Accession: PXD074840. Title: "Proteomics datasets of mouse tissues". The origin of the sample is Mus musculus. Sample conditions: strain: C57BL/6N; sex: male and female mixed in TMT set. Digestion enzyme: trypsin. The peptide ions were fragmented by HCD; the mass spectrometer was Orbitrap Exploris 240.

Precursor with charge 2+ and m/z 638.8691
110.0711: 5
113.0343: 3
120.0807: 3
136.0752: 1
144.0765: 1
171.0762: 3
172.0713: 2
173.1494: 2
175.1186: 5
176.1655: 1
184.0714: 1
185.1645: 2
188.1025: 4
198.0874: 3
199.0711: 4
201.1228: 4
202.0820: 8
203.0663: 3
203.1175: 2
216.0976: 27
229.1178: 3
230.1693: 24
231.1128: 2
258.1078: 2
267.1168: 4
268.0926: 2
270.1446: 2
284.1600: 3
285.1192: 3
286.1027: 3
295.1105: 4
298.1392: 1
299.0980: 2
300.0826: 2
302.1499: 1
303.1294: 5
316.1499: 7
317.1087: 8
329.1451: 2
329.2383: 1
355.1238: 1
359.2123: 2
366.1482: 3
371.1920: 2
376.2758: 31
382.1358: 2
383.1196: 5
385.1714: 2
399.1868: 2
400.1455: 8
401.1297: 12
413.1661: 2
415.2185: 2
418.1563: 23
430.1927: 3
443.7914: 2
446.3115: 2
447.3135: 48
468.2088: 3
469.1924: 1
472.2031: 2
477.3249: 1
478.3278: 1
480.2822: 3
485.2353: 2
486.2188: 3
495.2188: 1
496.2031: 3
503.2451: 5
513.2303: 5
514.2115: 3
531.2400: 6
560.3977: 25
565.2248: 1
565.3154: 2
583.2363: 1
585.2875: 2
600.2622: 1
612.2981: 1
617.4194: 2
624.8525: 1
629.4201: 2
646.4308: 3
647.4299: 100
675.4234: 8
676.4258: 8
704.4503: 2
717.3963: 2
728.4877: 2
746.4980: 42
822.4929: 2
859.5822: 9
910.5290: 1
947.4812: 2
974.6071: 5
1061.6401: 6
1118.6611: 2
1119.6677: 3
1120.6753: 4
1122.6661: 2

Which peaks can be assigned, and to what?
376.2758 (y1+ +K(+229.16)), 447.3135 (y2+ +A), 560.3977 (y3+ +L), 647.4299 (y4+ +S), 746.4980 (y5+ +V), 859.5822 (y6+ +L), 974.6071 (y7+ +D), 1061.6401 (y8+ +S), 216.0976 (b2+ +TN), 303.1294 (b3+ +S), 418.1563 (b4+ +D), 531.2400 (b5+ +L), 629.4201 (y4-H2O+), 728.4877 (y5-H2O+), 198.0874 (b2-H2O+), 199.0711 (b2-NH3+), 285.1192 (b3-H2O+), 286.1027 (b3-NH3+), 400.1455 (b4-H2O+), 401.1297 (b4-NH3+), 513.2303 (b5-H2O+), 514.2115 (b5-NH3+), 612.2981 (b6-H2O+), 188.1025 (a2+), 503.2451 (a5+), 184.0714 (internal NS-H2O), 201.1228 (internal SL), 202.0820 (internal NS), 203.0663 (internal SD), 229.1178 (internal DL), 298.1392 (internal SDL-H2O), 299.0980 (internal NSD-H2O), 316.1499 (internal SDL), 317.1087 (internal NSD), 415.2185 (internal SDLV), 430.1927 (internal NSDL), 230.1693 (intact tag)

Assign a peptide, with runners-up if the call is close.
TNSDLVSLAK(+229.16) (99%)

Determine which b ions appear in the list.
b2, b3, b4 and b5.

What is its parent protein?
Carbonyl reductase [NADPH] 2 (Cbr2, P08074), residues 40 to 49.

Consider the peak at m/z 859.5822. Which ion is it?
Ion: y6+. m/z: 859.5822. Corresponds to the last 6 residues (LVSLAK), charge 1+.

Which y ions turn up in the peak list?
y1, y2, y3, y4, y5, y6, y7 and y8.